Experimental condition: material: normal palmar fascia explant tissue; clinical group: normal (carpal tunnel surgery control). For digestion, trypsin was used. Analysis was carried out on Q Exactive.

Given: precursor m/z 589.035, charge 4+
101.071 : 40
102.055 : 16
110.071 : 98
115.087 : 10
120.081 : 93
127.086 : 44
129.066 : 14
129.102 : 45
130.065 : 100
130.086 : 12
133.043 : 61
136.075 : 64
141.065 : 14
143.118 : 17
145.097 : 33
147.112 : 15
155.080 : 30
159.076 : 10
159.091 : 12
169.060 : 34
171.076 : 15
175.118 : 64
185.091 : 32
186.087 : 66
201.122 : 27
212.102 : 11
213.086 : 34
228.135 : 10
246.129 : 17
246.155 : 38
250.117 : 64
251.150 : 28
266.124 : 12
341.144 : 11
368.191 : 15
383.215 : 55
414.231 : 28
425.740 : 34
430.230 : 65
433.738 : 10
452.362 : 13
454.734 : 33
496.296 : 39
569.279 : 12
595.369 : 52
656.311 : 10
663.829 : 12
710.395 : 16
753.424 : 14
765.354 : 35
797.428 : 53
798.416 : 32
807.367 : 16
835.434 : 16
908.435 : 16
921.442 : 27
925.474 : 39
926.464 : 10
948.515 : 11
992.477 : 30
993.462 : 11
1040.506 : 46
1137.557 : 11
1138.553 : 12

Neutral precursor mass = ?
2352.111 Da, found by subtracting 1.00728 from the m/z and multiplying the difference by 4.

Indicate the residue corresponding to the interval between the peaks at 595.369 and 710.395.
Difference 115.026, in line with aspartate (D) (residue mass 115.027).

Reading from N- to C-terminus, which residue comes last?
Arginine, written R.

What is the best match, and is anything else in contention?
NYLHQWTC[+57.0215]LPDQSDVIHAR
Estimated confidence: almost certain
Could also be: none in contention

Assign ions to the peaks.
175.118 (y1 +R), 246.155 (y2 +A), 383.215 (y3 +H), 496.296 (y4 +I), 595.369 (y5 +V), 710.395 (y6 +D), 797.428 (y7 +S), 925.474 (y8 +Q), 1040.506 (y9 +D), 1137.557 (y10 +P), 569.279 (y10++), 656.311 (b5), 454.734 (y8-NH3++), 250.117 (a2), 341.144 (int(PDQ)), 101.071 (imm Q), 110.071 (imm H), 133.043 (imm C(cam)), 136.075 (imm Y), 159.091 (imm W), 1138.553 (y10 isotope)